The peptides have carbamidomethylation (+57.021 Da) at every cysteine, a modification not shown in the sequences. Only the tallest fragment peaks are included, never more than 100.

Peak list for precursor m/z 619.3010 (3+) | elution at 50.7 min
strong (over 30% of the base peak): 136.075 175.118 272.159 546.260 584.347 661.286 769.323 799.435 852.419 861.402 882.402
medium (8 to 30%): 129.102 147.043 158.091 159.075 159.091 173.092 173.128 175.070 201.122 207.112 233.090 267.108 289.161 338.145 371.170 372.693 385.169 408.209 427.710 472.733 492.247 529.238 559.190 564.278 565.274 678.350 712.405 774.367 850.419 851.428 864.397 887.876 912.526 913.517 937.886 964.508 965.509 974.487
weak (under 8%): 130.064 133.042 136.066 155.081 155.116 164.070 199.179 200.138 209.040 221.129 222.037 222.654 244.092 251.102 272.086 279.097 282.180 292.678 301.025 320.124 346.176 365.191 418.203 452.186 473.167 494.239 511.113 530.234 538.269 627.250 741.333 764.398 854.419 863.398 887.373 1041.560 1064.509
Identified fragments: 133.042 a1, 158.091 y1-17, 175.118 y1, 244.092 int EGG, 289.161 y3, 385.169 b7^2, 418.203 y4, 529.238 y5-17, 546.260 y5, 559.190 b5, 661.286 y6, 741.333 a7, 769.323 b7, 774.367 y7, 854.419 a8, 861.402 y8, 864.397 b8-18, 882.402 b8, 974.487 y9, 1064.509 b10-18
ID: CSSHSPLLISIDQEGGR (confidence 0.99)
PTMs: only the fixed ones; Molecular formula: C76H126N24O28S; Monoisotopic mass: 1854.8894 Da; Precursor error: -4.4 ppm; Matched intensity: 36%; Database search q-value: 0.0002; Species: Nitrospira moscoviensis; Observed mass: 1854.881 Da; Order not fixed by the main ion series: C1-S5, P6-L7
Probable co-eluting peptide: AEHNLIHELSGAPALQR (3+), giving 338.145 b3, 452.186 b4, 565.274 b5, 584.347 y5, 678.350 b6, 712.405 y7, 799.435 y8, 912.526 y9, 1041.560 y10

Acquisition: Sampled organism(s): Nitrospira moscoviensis. Conditions of this sample: run type: fraction series; strain: M-1; genome: NZ_CP011801.1; material: cells; medium: NOB mineral salts medium with nitrite; setting: membrane bioreactor, steady state; extract: soluble protein fraction, high pH reversed-phase fractionated; fraction: high pH fraction 5. Peptides were produced with trypsin as the protease. Measured on Q Exactive.